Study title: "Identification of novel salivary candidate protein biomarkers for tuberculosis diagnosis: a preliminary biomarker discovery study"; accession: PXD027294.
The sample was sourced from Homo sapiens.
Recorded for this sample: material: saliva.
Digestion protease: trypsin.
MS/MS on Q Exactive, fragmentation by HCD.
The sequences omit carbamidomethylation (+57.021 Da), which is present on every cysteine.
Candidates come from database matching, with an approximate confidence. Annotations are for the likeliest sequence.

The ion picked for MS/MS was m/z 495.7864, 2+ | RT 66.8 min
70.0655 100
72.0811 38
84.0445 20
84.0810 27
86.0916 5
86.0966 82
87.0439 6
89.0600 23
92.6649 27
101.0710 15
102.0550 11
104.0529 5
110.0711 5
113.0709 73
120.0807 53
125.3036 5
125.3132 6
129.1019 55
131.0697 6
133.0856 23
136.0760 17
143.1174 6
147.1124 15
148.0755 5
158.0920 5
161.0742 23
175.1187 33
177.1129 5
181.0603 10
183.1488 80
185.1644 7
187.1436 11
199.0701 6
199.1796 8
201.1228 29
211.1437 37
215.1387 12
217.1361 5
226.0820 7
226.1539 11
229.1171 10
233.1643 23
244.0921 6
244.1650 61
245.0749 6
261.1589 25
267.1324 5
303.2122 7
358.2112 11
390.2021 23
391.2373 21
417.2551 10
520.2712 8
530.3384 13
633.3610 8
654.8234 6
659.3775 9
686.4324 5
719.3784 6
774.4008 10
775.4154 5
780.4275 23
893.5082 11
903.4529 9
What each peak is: y1 +K (147.1124); y2 +P (244.1650); y3 +F (391.2373); y4 +E (520.2712); y5 +L (633.3610); y6 +F (780.4275); y7 +L (893.5082); b2 +PL (211.1437); b3 +F (358.2112); y1-18 (129.1019); y2-18 (226.1539); a2 (183.1488); LF-28 internal (233.1643); LF internal (261.1589); FLE internal (390.2021); Imm-P (70.0655); Imm-E-18 (84.0445); Imm-K-17 (84.0810); Imm-L/I (86.0966); Imm-E (102.0550); Imm-F (120.0807)
Ranking:
1. PLFLEFPK (prob. 0.99)
PTMs: none | Formula: C51H75N9O11 | Bond coverage: 7 of 7 | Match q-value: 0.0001 | Protein's organism: Homo sapiens | Precursor neutral mass: 989.558 Da | Order not shown by the fragments: none